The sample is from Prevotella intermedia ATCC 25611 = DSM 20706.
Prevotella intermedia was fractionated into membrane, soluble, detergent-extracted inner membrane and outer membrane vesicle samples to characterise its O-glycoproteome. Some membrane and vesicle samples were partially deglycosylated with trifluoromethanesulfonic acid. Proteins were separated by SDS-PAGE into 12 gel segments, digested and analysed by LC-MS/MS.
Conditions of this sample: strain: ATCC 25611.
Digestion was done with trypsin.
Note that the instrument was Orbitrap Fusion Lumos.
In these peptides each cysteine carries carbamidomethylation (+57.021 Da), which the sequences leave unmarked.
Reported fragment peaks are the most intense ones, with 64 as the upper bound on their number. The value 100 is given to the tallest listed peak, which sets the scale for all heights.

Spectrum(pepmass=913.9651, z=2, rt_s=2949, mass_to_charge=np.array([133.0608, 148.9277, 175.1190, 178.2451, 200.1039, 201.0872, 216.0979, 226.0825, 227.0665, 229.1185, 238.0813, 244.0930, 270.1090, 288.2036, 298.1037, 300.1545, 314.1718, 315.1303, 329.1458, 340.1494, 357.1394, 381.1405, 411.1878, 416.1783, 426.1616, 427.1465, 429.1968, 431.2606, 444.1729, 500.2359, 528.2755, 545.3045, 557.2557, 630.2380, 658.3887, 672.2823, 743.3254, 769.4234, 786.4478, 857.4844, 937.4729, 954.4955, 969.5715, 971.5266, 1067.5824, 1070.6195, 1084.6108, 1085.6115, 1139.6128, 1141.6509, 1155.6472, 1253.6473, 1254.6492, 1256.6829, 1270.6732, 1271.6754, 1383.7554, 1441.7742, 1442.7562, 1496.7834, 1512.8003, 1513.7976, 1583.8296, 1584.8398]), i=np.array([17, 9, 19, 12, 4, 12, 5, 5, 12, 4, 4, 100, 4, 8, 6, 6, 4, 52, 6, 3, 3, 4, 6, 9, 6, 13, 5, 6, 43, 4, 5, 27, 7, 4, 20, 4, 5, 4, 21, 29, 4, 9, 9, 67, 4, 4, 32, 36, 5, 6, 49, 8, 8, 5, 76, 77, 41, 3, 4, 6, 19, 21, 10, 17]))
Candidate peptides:
- DQAEIDALNAQINE(me)LR | probable
Intensity explained: 89%
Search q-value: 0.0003
Annotated peaks: 175.1190 [y1], 288.2036 [y2], 431.2606 [y3], 545.3045 [y4], 658.3887 [y5], 786.4478 [y6], 857.4844 [y7], 971.5266 [y8], 1084.6108 [y9], 1155.6472 [y10], 1270.6732 [y11], 1383.7554 [y12], 1512.8003 [y13], 1583.8296 [y14], 244.0930 [b2], 315.1303 [b3], 444.1729 [b4], 557.2557 [b5], 672.2823 [b6], 743.3254 [b7], 528.2755 [y4-NH3], 769.4234 [y6-NH3], 954.4955 [y8-NH3], 1067.5824 [y9-NH3], 1253.6473 [y11-NH3], 226.0825 [b2-H2O], 227.0665 [b2-NH3], 298.1037 [b3-NH3], 426.1616 [b4-H2O], 427.1465 [b4-NH3], 216.0979 [a2], 416.1783 [a4], 200.1039 [internal-QA], 201.0872 [internal-AE], 229.1185 [internal-ID], 300.1545 [internal-IDA], 314.1718 [internal-AEI], 329.1458 [internal-QAE], 429.1968 [internal-AEID], 1085.6115 [y9+i], 1254.6492 [y11-NH3+i], 1271.6754 [y11+i], 1513.7976 [y13+i], 1584.8398 [y14+i]